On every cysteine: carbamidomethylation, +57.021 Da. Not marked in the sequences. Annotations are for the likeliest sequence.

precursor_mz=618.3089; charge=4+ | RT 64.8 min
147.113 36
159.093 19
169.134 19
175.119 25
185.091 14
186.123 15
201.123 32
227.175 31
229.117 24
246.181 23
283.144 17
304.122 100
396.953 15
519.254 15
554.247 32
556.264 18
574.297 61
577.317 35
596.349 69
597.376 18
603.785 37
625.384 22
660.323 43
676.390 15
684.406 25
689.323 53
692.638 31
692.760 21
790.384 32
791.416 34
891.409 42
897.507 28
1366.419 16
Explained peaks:
  175.119 y1
  574.297 y5
  689.323 y6
  790.384 y7
  891.409 y8
  556.264 b4
  554.247 b9(2+)
  603.785 b10(2+)
  660.323 b11(2+)
Putative IDs:
1. RFHDHLGEDVLLFTTDGVNER (highly likely)
PTMs: none | Calculated monoisotopic mass: 2469.2037 Da | Precursor error: +1.1 ppm | Matched intensity: 34% | Bonds covered: 9 of 20 | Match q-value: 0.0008 | Protein match: Beta-galactosidase (GLB1, Q58D55) | Residues: 205-225 | Protein's organism: Bos taurus | Precursor neutral mass: 2469.206 Da | Order not shown by the fragments: R1-D4, H5-D9, L12-F13, G17-E20

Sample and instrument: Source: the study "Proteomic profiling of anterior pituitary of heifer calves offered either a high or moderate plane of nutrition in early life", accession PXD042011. Species: Bos taurus. Sample conditions: material: anterior pituitary; time: 21 weeks of age. The proteins were cleaved with trypsin. Spectra from Q Exactive HF, fragmentation method HCD.